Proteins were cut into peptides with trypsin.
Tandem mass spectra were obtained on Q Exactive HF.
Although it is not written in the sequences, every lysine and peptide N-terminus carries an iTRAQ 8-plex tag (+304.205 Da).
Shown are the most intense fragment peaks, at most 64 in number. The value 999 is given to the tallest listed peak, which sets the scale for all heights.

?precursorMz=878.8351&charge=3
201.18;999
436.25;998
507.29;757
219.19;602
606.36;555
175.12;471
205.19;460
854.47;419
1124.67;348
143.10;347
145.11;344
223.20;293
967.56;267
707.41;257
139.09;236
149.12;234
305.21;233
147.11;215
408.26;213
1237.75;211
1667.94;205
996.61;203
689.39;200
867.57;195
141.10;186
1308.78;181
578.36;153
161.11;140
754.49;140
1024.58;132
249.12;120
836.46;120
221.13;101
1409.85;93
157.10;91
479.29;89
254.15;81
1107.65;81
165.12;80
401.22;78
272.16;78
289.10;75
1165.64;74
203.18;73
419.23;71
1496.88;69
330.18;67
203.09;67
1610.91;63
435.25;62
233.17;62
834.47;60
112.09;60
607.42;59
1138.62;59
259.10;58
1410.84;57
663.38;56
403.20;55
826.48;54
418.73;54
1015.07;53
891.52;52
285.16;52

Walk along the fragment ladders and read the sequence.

The precursor appears at m/z 878.8351 with charge 3+; its neutral mass is 2633.483 Da.

From a start of water plus a proton (19.018), the y ions read from the C-terminal end:
y1 175.12: +156.10 = R
y2 607.42: +432.30 = K(+304.21)
y3 754.49: +147.07 = F
y4 867.57: +113.08 = L/I
y5 996.61: +129.04 = E
y6 1124.67: +128.06 = Q
y7 1237.75: +113.08 = L/I
y8 1308.78: +71.03 = A
y(n) 1496.88: +188.10 = a gap that this step does not resolve
y(n) 1610.91: +114.03 = N
y(n) 1667.94: +57.03 = G
Last y -> MH+ (whole peptide): 966.55 = a gap that this step does not resolve

b-ion series, N-terminus onward, starting at 1.007 (a proton):
b1 436.25: +435.24 = M with the terminal +304.21
b2 507.29: +71.04 = A
b3 606.36: +99.07 = V
b4 707.41: +101.05 = T
b5 854.47: +147.06 = F
b6 967.56: +113.09 = L/I
b7 1024.58: +57.02 = G
b8 1138.62: +114.04 = N

These singly charged ions give only part of the sequence: MAVTFLGN[188.10]ALQELFKR. Each L may be isoleucine.

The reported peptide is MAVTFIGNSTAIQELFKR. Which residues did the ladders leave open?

188.10: ST, 188.080 by calculation
The whole peptide comes to 2633.482 Da, against 2633.483 measured.

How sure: secure
Marked peaks: {"Imm-R-NH3": 112.09, "y1": 175.12, "int(TF-CO)": 221.13, "int(TF)": 249.12, "int(AVT-H2O)": 254.15, "int(GNS)": 259.10, "int(AVT)": 272.16, "int(IGN)": 285.16, "intact tag": 305.21, "a1": 408.26, "b1": 436.25, "a2": 479.29, "b2": 507.29, "a3": 578.36, "b3": 606.36, "y2": 607.42, "b4-H2O": 689.39, "b4": 707.41, "y3": 754.49, "a5": 826.48, "y12++": 834.47, "b5-H2O": 836.46, "b5": 854.47, "y4": 867.57, "b6": 967.56, "y5": 996.61, "y15++": 1015.07, "b7": 1024.58, "y6-NH3": 1107.65, "y6": 1124.67, "b8": 1138.62, "y7": 1237.75, "y8": 1308.78, "y9": 1409.85, "y10": 1496.88, "y11": 1610.91, "y12": 1667.94}